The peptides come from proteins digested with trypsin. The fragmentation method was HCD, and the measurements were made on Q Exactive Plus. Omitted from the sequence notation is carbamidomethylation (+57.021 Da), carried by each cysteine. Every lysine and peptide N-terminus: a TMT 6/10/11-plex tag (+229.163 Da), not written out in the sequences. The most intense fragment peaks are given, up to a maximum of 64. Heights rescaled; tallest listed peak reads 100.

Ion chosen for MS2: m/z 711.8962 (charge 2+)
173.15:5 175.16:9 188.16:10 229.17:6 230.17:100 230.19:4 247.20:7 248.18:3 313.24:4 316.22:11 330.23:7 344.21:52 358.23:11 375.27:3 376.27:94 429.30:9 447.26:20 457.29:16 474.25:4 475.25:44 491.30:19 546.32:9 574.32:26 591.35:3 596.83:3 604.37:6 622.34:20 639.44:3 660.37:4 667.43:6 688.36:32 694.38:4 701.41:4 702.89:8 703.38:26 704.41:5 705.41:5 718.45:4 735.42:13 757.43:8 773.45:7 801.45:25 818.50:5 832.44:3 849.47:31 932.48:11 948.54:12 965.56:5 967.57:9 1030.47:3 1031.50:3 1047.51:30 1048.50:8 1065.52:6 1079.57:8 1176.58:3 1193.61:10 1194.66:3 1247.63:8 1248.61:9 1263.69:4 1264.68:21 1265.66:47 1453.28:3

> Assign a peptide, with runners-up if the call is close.
#1 NMVNLMDK 0.99

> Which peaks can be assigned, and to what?
376.27 [y1], 491.30 [y2], 622.34 [y3], 735.42 [y4], 849.47 [y5], 948.54 [y6], 1079.57 [y7], 344.21 [b1], 475.25 [b2], 574.32 [b3], 688.36 [b4], 801.45 [b5], 932.48 [b6], 1047.51 [b7], 832.44 [y5-NH3], 316.22 [a1], 447.26 [a2], 546.32 [a3], 660.37 [a4], 773.45 [a5], 702.89 [precursor-H2O²⁺], 703.38 [precursor-NH3²⁺], 230.17 [intact tag]

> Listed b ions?
b1, b2, b3, b4, b5, b6 and b7.